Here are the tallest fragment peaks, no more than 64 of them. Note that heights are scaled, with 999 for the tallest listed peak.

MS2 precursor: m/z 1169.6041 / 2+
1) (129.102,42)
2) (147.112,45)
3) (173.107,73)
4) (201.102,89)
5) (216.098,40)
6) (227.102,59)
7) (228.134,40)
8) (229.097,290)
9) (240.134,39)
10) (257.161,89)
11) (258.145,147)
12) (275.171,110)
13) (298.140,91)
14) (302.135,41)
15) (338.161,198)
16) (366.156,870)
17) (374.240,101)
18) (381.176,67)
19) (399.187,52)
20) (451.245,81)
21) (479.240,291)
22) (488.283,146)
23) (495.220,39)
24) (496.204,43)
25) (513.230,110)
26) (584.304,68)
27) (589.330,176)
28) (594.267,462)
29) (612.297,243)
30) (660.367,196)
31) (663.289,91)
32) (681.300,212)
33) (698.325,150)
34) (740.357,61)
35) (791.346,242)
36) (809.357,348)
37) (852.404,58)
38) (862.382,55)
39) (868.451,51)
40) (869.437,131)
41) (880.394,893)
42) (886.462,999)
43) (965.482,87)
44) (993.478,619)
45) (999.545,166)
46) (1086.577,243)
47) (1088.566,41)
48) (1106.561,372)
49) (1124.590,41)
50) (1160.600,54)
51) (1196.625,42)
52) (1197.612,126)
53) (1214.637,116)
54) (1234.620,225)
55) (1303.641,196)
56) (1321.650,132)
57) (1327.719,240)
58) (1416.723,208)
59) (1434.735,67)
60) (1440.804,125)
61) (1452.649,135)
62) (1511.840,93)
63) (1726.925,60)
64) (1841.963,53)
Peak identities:
y1 +K 147.11
y2 +Q 275.17
y3 +V 374.24
y4 +N 488.28
y5 +T 589.33
y6 +A 660.37
y8 +PE 886.46
y9 +L 999.55
y10 +S 1086.58
y11 +Q 1214.64
y12 +L 1327.72
y13 +L 1440.80
y14 +A 1511.84
y16 +SQ 1726.93
y17 +D 1841.96
y1-H2O 129.10
y2-H2O 257.16
y2-NH3 258.15
y8-H2O 868.45
y8-NH3 869.44
y11-H2O 1196.63
y11-NH3 1197.61
b2-H2O 229.10
b3-H2O 366.16
b4-H2O 479.24
b5-H2O 594.27
b6-H2O 681.30
b7-H2O 809.36
b8-H2O 880.39
b9-H2O 993.48
b10-H2O 1106.56
b11-H2O 1234.62
b12-H2O 1321.65
b13-H2O 1434.74
precursor-H2O^2 1160.60
SQ internal 216.10
PE internal 227.10
VQ internal 228.13
PEA internal 298.14
EAT internal 302.14
PEAT internal 399.19
PEATN internal 513.23
PEATNV internal 612.30
Putative peptide: (ac)-FGHLDSQALLQSLPEATNVQK, 90%
Elemental formula: C103H164N28O34
Calculated mass: 2337.1965 Da
Precursor error: -1.2 ppm
Share of listed intensity explained: 81%

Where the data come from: The biological material was derived from Prevotella intermedia ATCC 25611 = DSM 20706. The sample: strain: ATCC 25611. The proteins underwent trypsin digestion. Data were collected on Orbitrap Fusion Lumos.